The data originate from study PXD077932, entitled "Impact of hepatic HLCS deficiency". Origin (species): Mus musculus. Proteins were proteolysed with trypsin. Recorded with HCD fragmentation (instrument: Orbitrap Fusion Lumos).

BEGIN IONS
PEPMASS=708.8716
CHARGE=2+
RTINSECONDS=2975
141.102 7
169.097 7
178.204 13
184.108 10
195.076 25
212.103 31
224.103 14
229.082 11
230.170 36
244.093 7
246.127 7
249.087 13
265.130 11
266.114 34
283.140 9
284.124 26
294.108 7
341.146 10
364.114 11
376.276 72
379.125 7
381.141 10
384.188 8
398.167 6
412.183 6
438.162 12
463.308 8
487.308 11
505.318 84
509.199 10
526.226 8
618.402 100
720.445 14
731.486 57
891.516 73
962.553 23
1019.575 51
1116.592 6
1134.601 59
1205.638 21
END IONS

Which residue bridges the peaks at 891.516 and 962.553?
The difference is 71.037, which corresponds to alanine (A), residue mass 71.037.

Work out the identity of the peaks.
m/z 376.276: y1
m/z 505.318: y2
m/z 618.402: y3
m/z 731.486: y4
m/z 891.516: y5
m/z 962.553: y6
m/z 1019.575: y7
m/z 1134.601: y8
m/z 1205.638: y9
m/z 212.103: b2
m/z 283.140: b3
m/z 398.167: b4
m/z 526.226: b6
m/z 487.308: y2-18
m/z 1116.592: y8-18
m/z 195.076: b2-17
m/z 265.130: b3-18
m/z 266.114: b3-17
m/z 381.141: b4-17
m/z 438.162: b5-17
m/z 509.199: b6-17
m/z 184.108: a2
m/z 141.102: internal-PA-28
m/z 169.097: internal-PA
m/z 244.093: internal-ADG
m/z 284.124: internal-PAD
m/z 341.146: internal-PADG
m/z 412.183: internal-PADGA
m/z 230.170: tag ion

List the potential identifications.
NPADGAC[Carbamidomethyl]LLEK[TMT6plex] (secure, 99%)

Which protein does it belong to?
Ester hydrolase C11orf54 homolog (Q91V76), residues 134 to 144; number of other genes with the same peptide: 1.

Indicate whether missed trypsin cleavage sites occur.
No missed cleavages.